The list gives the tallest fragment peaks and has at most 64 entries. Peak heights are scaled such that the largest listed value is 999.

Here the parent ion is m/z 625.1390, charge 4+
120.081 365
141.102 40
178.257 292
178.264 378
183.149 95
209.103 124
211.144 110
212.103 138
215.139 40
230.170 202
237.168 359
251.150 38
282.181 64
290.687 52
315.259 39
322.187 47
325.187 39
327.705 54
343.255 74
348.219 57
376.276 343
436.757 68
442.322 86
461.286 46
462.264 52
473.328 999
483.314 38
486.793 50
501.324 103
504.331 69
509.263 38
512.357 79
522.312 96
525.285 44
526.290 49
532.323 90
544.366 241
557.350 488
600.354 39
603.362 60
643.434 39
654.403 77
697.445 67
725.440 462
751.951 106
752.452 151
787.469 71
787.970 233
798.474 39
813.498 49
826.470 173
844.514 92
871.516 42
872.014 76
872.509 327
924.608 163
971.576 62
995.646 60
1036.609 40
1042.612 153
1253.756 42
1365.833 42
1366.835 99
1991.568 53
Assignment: [TMT6plex]-LVDPAFVAPLLHAPALVAPK[TMT6plex]
Match confidence: almost certain
Close rivals: none in contention
Formula: C115[13C]8H199N25[15N]2O27
Precursor error: +1.2 ppm
Matched intensity: 69%
Cleavages seen: 16 of 19
Measured neutral mass: 2496.527 Da
Order taken from the database: P9-L11, P14-A15
What each peak is:
mz,ion
120.081,F immonium
183.149,int. PL-28
209.103,int. HA
211.144,int. PL
230.170,cleaved tag
237.168,y2^2
251.150,int. LH
282.181,int. APL
315.259,a1
322.187,int. LHA
343.255,b1
376.276,y1
442.322,b2
461.286,int. PLLH
473.328,y2
532.323,int. PLLHA
544.366,y3
557.350,b3
643.434,y4
654.403,b4
697.445,a5
725.440,b5
751.951,b12^2
752.452,b12^2 isotope
787.469,b13^2
844.514,a6
871.516,b15^2
872.014,b15^2 isotope
872.509,b6
924.608,y7
971.576,b7
995.646,y8
1042.612,b8
1365.833,b11

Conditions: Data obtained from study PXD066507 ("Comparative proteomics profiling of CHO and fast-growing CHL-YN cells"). organism=Cricetulus griseus. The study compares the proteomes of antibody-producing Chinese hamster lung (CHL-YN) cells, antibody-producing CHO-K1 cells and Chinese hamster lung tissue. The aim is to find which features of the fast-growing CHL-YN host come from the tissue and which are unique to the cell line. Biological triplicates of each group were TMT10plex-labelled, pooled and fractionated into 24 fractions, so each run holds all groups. Recorded for this sample: tmt channels: CHO-K1-IgG cells, CHL-YN-IgG cells, lung tissue (triplicates); fraction: 23. Digestion was done with trypsin. Spectra from Orbitrap Fusion Lumos, fragmentation method HCD.